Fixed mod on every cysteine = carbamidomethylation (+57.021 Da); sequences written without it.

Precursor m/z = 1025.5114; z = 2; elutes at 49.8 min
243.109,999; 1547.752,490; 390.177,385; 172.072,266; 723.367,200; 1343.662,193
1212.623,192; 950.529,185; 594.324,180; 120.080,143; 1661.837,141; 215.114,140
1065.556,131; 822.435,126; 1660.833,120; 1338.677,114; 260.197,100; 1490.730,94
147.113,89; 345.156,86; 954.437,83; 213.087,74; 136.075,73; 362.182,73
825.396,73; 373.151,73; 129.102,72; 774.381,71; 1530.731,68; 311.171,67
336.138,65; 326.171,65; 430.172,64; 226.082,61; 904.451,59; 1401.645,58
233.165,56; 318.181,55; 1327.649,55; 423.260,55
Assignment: NGAFIGFMFDKVEGNYLK [confident, 99%]
Bond coverage: 15 of 17
Neutral mass: 2049.008 Da
Fragment annotation:
120.080 Imm-F
129.102 y1-H2O
136.075 Imm-Y
147.113 y1
172.072 b2
215.114 a3
226.082 b3-NH3
243.109 b3
260.197 y2
318.181 int(FIG)
336.138 int(GFM)
362.182 a4
373.151 b4-NH3
390.177 b4
423.260 y3
594.324 y5
723.367 y6
774.381 y13 2+
822.435 y7
904.451 y15 2+
950.529 y8
1065.556 y9
1212.623 y10
1327.649 b12
1343.662 y11
1490.730 y12
1530.731 y13-NH3
1547.752 y13
1660.833 y14
1661.837 y14 M+1

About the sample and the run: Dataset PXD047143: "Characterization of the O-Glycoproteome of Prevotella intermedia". This one is from Prevotella intermedia ATCC 25611 = DSM 20706. The digest was prepared with trypsin. The experiment used Orbitrap Fusion Lumos as its mass spectrometer.